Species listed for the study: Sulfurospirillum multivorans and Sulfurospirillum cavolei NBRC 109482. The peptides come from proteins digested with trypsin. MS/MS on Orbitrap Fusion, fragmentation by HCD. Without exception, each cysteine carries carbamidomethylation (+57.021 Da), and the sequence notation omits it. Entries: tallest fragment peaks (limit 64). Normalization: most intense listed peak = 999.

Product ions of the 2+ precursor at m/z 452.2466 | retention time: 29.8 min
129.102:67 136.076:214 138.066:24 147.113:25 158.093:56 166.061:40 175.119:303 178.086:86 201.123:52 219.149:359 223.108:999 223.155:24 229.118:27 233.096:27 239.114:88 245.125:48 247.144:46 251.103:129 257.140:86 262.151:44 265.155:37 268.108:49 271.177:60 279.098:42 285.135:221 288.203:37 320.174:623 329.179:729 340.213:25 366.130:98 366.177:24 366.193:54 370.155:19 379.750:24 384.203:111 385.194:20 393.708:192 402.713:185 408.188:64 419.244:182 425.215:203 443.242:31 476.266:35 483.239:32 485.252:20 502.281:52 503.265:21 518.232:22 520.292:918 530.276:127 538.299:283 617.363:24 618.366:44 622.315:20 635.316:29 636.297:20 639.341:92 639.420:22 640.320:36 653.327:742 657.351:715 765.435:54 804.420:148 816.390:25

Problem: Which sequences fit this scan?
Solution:
1. VFHTMLR | 99%

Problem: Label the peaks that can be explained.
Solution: 175.119 = y1; 288.203 = y2; 419.244 = y3; 520.292 = y4; 657.351 = y5; 329.179 = y5++; 804.420 = y6; 402.713 = y6++; 247.144 = b2; 384.203 = b3; 485.252 = b4; 158.093 = y1-NH3; 271.177 = y2-NH3; 502.281 = y4-H2O; 503.265 = y4-NH3; 639.341 = y5-H2O; 640.320 = y5-NH3; 320.174 = y5-H2O++; 393.708 = y6-H2O++; 366.193 = b3-H2O; 219.149 = a2; 443.242 = p-H2O++; 233.096 = int TM; 239.114 = int HT; 257.140 = int FH-CO; 285.135 = int FH; 370.155 = int HTM; 483.239 = int HTML
Looks chimeric with: SYDIYSR, charge 2, m/z 452.21; its peaks: 251.103 = b2; 262.151 = y2; 366.130 = b3; 425.215 = y3; 538.299 = y4; 653.327 = y5; 816.390 = y6